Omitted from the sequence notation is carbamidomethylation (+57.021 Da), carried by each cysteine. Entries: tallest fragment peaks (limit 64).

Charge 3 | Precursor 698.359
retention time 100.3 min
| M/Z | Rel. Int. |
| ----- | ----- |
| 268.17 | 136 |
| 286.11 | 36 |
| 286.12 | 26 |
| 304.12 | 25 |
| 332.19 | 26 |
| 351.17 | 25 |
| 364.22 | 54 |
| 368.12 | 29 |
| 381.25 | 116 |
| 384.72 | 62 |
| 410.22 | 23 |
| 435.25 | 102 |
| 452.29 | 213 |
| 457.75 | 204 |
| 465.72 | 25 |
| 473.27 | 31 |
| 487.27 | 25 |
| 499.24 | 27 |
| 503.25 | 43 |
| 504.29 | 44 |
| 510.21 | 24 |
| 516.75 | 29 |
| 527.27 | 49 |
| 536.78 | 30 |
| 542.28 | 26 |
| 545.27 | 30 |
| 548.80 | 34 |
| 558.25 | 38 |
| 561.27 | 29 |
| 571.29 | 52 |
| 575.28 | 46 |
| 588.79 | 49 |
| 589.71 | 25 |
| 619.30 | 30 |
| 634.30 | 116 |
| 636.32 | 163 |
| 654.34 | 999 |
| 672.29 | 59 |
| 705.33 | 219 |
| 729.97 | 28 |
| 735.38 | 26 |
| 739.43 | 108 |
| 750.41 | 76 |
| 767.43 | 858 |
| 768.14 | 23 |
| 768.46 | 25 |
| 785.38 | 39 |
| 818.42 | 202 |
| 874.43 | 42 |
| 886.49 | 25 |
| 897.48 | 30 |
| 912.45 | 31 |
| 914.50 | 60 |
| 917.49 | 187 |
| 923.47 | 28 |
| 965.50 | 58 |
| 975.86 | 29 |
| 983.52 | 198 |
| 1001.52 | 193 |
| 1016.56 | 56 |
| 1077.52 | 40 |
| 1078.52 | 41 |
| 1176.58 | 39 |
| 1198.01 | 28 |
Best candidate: GKDADASLTAFVVIAMQEAR
Posterior probability: 90%
Modifications: none; Elemental formula: C90H149N25O30S; Bond coverage: 8 of 19; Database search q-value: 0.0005; Neutral mass: 2092.055 Da
Peak labels:
y4	503.25
y5	634.30
y6	705.33
y7	818.42
y8	917.49
y9	1016.56
b6	558.25
b10^2	465.72
b11	1077.52
b12	1176.58
b12^2	588.79
b10-H2O	912.45
b11 13C	1078.52

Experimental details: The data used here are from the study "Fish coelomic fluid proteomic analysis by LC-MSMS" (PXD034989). Enzymatic digestion was performed using trypsin. The instrument was timsTOF Pro.